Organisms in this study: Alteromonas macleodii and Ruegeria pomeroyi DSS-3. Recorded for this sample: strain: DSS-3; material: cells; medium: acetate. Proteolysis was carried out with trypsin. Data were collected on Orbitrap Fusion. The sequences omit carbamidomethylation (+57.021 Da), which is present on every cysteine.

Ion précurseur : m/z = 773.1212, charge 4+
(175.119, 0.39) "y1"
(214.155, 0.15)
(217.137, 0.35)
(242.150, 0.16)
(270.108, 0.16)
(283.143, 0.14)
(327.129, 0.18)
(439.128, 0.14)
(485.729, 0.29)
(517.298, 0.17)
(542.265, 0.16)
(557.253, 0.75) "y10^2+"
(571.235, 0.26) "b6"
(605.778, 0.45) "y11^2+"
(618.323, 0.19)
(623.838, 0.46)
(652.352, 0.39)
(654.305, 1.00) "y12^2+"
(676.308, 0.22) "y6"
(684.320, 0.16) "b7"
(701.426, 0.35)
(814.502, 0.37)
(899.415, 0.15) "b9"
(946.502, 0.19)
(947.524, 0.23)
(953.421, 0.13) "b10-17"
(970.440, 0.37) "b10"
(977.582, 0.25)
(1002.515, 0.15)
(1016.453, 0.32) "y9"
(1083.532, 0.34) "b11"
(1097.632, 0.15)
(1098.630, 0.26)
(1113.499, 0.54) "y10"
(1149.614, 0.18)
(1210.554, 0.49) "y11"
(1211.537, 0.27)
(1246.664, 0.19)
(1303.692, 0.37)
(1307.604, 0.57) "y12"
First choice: PADATDITNALLATGDELPPPPENPMSADR
ID confidence: highly likely, 90%
Mods: none; Molecular formula: C131H209N35O49S; Share of listed intensity explained: 51%; Cleavages seen: 11 of 29; Source protein: Photosynthetic apparatus regulatory protein RegA (regA, A0A5C6); Protein positions: 114-143